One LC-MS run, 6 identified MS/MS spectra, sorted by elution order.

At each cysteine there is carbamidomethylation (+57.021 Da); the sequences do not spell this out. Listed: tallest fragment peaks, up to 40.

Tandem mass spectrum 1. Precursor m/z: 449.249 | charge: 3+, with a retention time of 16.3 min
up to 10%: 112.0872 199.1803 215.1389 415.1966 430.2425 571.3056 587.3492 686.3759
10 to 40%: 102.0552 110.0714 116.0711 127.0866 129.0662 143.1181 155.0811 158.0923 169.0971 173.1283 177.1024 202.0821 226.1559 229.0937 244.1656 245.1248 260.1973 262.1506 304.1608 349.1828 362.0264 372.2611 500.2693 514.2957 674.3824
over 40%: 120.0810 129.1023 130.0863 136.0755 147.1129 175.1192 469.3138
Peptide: KIEEATSNNVLK - 99%
Matched intensity: 29%
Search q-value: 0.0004
Observed mass: 1344.725 Da
Fragment matches:
- 102.0552: Imm-E
- 129.1023: y1-H2O
- 130.0863: y1-NH3
- 147.1129: y1
- 260.1973: y2
- 500.2693: b4
- 571.3056: b5
- 587.3492: y5
- 674.3824: y6

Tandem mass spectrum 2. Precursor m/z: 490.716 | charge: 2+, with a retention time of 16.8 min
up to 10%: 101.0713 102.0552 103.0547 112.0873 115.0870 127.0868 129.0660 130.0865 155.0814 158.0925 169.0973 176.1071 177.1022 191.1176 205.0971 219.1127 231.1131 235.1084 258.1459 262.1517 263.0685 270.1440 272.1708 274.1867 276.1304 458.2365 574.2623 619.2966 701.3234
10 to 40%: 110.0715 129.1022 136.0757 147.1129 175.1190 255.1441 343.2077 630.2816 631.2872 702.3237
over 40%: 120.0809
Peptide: M(+15.99)DVDDLEK - 90%
Matched intensity: 17%
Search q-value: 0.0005
Observed mass: 979.417 Da
Fragment matches:
- 102.0552: Imm-E
- 129.1022: y1-H2O
- 130.0865: y1-NH3
- 147.1129: y1
- 258.1459: y2-H2O
- 263.0685: b2
- 619.2966: y5
- 701.3234: y6-NH3

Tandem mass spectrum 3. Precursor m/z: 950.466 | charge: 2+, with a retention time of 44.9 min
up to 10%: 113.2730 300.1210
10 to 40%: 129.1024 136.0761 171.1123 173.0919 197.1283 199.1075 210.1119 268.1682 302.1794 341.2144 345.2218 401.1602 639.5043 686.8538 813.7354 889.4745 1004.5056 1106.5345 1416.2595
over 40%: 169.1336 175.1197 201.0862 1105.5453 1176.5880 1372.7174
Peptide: AEEPTPVATDNSLTEVAR - 90%
Matched intensity: 78%
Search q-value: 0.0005
Observed mass: 1898.917 Da
Fragment matches:
- 169.1336: PV-CO internal
- 171.1123: VA internal
- 173.0919: a2
- 175.1197: y1
- 197.1283: PV internal
- 199.1075: PT internal
- 201.0862: b2
- 268.1682: PVA internal
- 345.2218: y3
- 686.8538: y13++
- 889.4745: y8
- 1004.5056: y9
- 1105.5453: y10
- 1176.5880: y11
- 1372.7174: y13

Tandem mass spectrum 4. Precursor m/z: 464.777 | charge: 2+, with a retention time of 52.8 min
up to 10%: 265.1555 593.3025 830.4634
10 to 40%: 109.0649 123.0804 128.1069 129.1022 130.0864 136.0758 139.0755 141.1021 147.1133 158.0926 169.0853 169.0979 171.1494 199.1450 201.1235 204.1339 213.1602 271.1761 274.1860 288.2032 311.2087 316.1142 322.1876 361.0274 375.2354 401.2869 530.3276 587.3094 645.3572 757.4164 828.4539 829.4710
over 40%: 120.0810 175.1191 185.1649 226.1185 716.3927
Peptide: VLADELLR - 99%
Matched intensity: 42%
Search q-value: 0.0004
Observed mass: 927.539 Da
Fragment matches:
- 158.0926: y1-NH3
- 175.1191: y1
- 185.1649: a2
- 213.1602: b2
- 271.1761: y2-NH3
- 288.2032: y2
- 316.1142: ADE internal
- 401.2869: y3
- 530.3276: y4
- 645.3572: y5
- 716.3927: y6
- 829.4710: y7

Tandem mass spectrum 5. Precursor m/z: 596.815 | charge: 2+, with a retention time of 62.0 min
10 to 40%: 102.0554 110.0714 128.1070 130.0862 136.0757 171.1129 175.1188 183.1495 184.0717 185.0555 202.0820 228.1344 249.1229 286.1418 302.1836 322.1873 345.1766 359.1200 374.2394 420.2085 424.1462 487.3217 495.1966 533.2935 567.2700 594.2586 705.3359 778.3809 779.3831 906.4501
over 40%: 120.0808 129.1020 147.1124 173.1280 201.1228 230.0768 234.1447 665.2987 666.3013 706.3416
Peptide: NDEFTVINIK - 99%
Matched intensity: 32%
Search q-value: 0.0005
Observed mass: 1191.615 Da
Fragment matches:
- 102.0554: Imm-E
- 120.0808: Imm-F
- 129.1020: y1-H2O
- 130.0862: y1-NH3
- 147.1124: y1
- 202.0820: a2
- 230.0768: b2
- 359.1200: b3
- 374.2394: y3
- 487.3217: y4

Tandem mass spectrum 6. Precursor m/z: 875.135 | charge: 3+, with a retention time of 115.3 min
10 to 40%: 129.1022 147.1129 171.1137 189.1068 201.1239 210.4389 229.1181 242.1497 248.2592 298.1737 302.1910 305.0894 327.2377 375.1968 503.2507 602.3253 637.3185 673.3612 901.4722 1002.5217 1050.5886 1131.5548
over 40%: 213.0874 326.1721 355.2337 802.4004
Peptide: VAAIIGQGGTSIPDIVETVEAVQGGNK - 90%
Matched intensity: 85%
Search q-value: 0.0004
Observed mass: 2622.383 Da
Fragment matches:
- 129.1022: y1-H2O
- 147.1129: y1
- 171.1137: b2
- 201.1239: SI internal
- 213.0874: PD internal
- 229.1181: DI internal
- 242.1497: b3
- 298.1737: SIP internal
- 326.1721: IPD internal
- 327.2377: a4
- 355.2337: b4
- 375.1968: y4
- 503.2507: y5
- 602.3253: y6
- 673.3612: y7
- 802.4004: y8
- 901.4722: y9
- 1002.5217: y10
- 1050.5886: b12-H2O
- 1131.5548: y11

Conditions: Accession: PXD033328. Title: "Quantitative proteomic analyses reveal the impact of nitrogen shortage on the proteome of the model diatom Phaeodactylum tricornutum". Sample species: Phaeodactylum tricornutum. 20 µg protein stacked in NuPAGE gel, in-gel trypsin digestion, tip-based strong cation exchange into 4 fractions, C18 desalting; nanoLC (Reprosil C18, 140 min gradient) on Q Exactive HF, data-dependent MS/MS. Recorded for this sample: strain: Pt1 CCMP2561; material: cells; time: 7 days. Proteins were proteolysed with trypsin. Mass spectrometer: Q Exactive HF. Fragmentation method: HCD.